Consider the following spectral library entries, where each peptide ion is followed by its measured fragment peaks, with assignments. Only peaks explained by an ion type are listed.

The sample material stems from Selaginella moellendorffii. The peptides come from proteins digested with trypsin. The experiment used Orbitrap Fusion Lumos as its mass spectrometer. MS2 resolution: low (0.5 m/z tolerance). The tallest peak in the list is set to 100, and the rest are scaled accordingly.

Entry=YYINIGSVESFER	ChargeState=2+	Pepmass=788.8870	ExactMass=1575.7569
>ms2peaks
538.35|10 = y4 / 554.39|10 = b4 / 626.21|10 = y11^2 / 639.48|13 = a5 / 650.52|17 = b5-NH3 or y5-NH3
667.45|49 = y5 or b5 / 707.69|9 = y12^2 / 766.60|12 = y6 / 853.65|18 = y7 / 892.64|9 = b8-H2O or y8-H2O
910.63|100 = y8 / 911.64|32 = y8 M+1 / 1023.77|16 = y9 / 1039.74|8 = b9 / 1137.77|31 = y10
1138.73|12 = y10 M+1 / 1250.87|22 = y11 / 1251.88|8 = y11 M+1
How sure: 99%

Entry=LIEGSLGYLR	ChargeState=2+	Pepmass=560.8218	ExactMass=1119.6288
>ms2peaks
199.19|8 = a2 / 227.24|12 = b2 / 500.45|7 = b5 / 508.39|26 = y4 / 552.16|40 = precursor-H2O^2
595.47|7 = b6-H2O / 613.48|13 = b6 / 621.54|8 = y5 / 708.63|6 = y6 / 765.62|31 = y7
766.71|12 = y7 M+1 / 894.65|100 = y8 / 895.61|48 = y8 M+1
How sure: 99%

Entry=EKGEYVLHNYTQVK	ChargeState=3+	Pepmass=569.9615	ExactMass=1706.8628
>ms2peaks
240.20|5 = b2-H2O / 426.27|4 = b4-H2O / 445.54|13 = y7^2 / 470.01|12 = b8-H2O^2 / 502.02|10 = y8^2
551.27|7 = y9^2 / 564.14|73 = precursor-H2O^3 / 633.16|23 = y10^2 / 697.59|5 = y11^2 / 726.26|100 = y12^2
752.56|16 = y6 / 753.55|6 = y6 M+1 / 889.63|8 = y7
How sure: 99%

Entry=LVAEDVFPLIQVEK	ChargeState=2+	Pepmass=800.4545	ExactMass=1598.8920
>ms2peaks
503.42|16 = y4 / 627.58|28 = b6 / 774.61|38 = b7 / 775.72|12 = b7 M+1 / 826.67|100 = y7
827.64|34 = y7 M+1 / 973.77|98 = y8 / 974.79|39 = y8 M+1 / 1072.81|23 = y9 / 1097.83|26 = b10
1187.97|21 = y10 / 1188.88|11 = y10 M+1 / 1317.03|14 = y11
How sure: 99%